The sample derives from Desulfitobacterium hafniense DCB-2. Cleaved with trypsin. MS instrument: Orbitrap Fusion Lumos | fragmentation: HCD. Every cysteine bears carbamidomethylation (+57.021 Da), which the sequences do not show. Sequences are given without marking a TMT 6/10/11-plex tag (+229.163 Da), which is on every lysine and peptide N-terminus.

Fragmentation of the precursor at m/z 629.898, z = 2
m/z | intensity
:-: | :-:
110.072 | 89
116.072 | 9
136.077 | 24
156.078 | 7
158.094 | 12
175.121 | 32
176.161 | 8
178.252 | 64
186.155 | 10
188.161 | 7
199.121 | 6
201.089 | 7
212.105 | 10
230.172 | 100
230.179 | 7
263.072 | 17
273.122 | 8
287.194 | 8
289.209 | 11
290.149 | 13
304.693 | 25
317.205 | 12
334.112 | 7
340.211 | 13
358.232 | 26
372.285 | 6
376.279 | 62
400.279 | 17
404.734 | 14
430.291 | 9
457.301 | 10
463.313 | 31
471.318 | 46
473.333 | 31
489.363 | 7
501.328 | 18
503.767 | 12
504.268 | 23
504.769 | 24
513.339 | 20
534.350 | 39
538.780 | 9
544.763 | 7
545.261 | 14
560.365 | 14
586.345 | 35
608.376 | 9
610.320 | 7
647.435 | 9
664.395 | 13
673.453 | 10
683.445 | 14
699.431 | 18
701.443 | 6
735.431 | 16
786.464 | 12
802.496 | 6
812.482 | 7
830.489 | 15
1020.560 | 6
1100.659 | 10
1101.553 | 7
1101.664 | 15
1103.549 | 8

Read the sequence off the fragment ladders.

Converting the precursor at m/z 629.898 (2+) to neutral mass gives 1257.781 Da.

y fragments, read from the C-terminus, starting with one water and one proton (19.018):
y1 376.279: +357.261 = K(+229.16)
y2 473.333: +97.054 = P
y3 560.365: +87.032 = S
y4 673.453: +113.088 = L/I
y5 802.496: +129.043 = E
Difference between MH+ and the last y ion: 456.29 = a gap that fits A + R, or L/I + N, or Q + V, after taking off the terminal +229.16 (order open)

From the N-terminus, the b series, with one proton (1.007) as its origin:
b1 358.232: +357.225 = Q with the terminal +229.16
b2 457.301: +99.069 = V
b3 586.345: +129.044 = E
b4 699.431: +113.086 = L/I
b5 786.464: +87.033 = S
What remains between the final b ion and the whole peptide (MH+, less water)? 454.31 = a gap that fits K(+229.16) + P (order open)

Peptide: QVEISPK | calculated mass: 1257.770 Da. The ladders do not distinguish L from I.

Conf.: very strong, 99%
Fragment ions: 376.279: y1 | 473.333: y2 | 560.365: y3 | 673.453: y4 | 802.496: y5 | 358.232: b1 | 457.301: b2 | 586.345: b3 | 699.431: b4 | 786.464: b5 | 230.172: intact tag